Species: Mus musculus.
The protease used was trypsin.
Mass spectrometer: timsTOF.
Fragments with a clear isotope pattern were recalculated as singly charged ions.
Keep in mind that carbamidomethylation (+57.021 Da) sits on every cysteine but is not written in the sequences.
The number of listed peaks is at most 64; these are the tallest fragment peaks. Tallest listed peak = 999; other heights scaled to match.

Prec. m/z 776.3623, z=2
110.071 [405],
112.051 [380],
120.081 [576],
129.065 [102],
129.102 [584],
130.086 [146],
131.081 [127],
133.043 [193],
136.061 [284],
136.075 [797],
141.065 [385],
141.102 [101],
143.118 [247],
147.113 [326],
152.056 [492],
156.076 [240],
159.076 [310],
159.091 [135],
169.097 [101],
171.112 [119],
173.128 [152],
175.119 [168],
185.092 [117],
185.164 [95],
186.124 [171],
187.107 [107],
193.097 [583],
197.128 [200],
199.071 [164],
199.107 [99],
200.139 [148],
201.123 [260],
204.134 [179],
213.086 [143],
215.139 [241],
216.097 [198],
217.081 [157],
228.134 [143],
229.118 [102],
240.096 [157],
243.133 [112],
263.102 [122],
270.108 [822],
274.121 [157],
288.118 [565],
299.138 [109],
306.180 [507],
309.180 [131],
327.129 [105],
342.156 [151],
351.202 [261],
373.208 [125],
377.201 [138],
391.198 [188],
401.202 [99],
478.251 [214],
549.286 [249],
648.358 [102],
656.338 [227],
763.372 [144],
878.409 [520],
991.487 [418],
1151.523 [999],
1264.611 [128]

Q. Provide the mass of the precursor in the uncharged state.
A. From (m/z − 1.00728) × 2 we get 1550.710 Da.

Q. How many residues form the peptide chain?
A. 14 amino acid residues.

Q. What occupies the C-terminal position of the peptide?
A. Lysine (K)

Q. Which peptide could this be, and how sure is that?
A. ASEICLDDVATTEK
Estimated probability: 99%

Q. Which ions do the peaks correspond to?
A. 129.10 y(1)-H2O+, 130.09 y(1)-NH3+, 131.08 a(2)+, 133.04 immonium C(cam), 141.07 b(2)-H2O+, 147.11 y(1)+, 159.08 b(2)+, 270.11 b(3)-H2O+, 288.12 b(3)+, 373.21 a(4)+, 377.20 y(3)+, 401.20 b(4)+, 478.25 y(4)+, 549.29 y(5)+, 648.36 y(6)+, 878.41 y(8)+, 991.49 y(9)+, 1151.52 y(10)+, 1264.61 y(11)+